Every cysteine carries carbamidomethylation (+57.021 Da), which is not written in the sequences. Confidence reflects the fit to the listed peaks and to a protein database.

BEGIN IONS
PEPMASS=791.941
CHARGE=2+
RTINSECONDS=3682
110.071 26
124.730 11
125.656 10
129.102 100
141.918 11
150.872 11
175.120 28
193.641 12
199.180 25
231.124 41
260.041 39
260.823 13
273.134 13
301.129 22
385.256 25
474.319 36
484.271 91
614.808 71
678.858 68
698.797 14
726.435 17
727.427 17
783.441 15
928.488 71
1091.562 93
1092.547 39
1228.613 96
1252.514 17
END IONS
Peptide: ILKHYSDNVQPLR
Probability: 0.99
Mods: none | Chemical formula: C71H115N21O20 | Calculated mass: 1581.8627 Da | Explained intensity: 57% | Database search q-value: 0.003 | Order taken from the database: S6-D7, N8-Q10, P11-L12
Peak identities: immonium H 110.07; y1 175.12; a2 199.18; internal-HY-CO 273.13; internal-HY 301.13; y3 385.26; b4-H2O 474.32; y10++ 614.81; y11++ 678.86; y6 726.44; y8 928.49; y9 1091.56; y10 1228.61

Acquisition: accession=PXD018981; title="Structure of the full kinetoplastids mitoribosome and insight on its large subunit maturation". The study covers Leishmania tarentolae and Trypanosoma cruzi cruzi. Proteins were digested with trypsin. Instrument | Q Exactive.